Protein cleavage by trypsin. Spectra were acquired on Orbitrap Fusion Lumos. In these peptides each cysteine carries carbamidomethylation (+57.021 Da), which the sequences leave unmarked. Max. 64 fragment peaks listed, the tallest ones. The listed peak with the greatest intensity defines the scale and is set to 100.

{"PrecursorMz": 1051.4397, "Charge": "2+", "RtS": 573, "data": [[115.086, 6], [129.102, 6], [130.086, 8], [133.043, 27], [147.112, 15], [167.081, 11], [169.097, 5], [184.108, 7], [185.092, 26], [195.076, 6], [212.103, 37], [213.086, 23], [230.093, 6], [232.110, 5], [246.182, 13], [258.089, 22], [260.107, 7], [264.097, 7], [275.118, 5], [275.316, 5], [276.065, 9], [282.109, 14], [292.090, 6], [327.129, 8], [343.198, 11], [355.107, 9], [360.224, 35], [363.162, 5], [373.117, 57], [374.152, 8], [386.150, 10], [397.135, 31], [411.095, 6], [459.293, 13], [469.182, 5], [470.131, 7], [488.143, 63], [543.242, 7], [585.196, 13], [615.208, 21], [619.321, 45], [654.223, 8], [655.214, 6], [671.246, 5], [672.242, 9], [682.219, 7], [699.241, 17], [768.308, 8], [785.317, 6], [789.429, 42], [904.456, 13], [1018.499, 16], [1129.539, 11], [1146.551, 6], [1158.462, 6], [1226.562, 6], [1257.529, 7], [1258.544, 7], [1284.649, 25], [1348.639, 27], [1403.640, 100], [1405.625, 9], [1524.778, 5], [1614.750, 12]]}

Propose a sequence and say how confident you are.
DPCDPNPCQNDGICVNVK, 0.99

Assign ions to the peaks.
147.112 -> y1 | 246.182 -> y2 | 360.224 -> y3 | 459.293 -> y4 | 619.321 -> y5 | 789.429 -> y7 | 904.456 -> y8 | 1018.499 -> y9 | 1146.551 -> y10 | 1403.640 -> y12 | 1614.750 -> y14 | 213.086 -> b2 | 373.117 -> b3 | 488.143 -> b4 | 585.196 -> b5 | 699.241 -> b6 | 129.102 -> y1-H2O | 130.086 -> y1-NH3 | 343.198 -> y3-NH3 | 1129.539 -> y10-NH3 | 195.076 -> b2-H2O | 355.107 -> b3-H2O | 470.131 -> b4-H2O | 682.219 -> b6-NH3 | 185.092 -> a2 | 671.246 -> a6 | 184.108 -> internal PN-CO | 212.103 -> internal PN | 232.110 -> internal CV-CO | 258.089 -> internal PC | 260.107 -> internal CV | 276.065 -> internal CD | 327.129 -> internal DPN | 386.150 -> internal PCQ | 672.242 -> internal PCQNDG | 133.043 -> Imm-C(cam)

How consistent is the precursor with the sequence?
-0.7 ppm, based on a calculated m/z of 1051.4404.

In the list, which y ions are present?
y1, y2, y3, y4, y5, y7, y8, y9, y10, y12 and y14.

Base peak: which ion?
What appears at m/z 1403.640 is y12, namely the last 12 residues (PCQNDGICVNVK), charge 1+.

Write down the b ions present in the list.
b2, b3, b4, b5 and b6.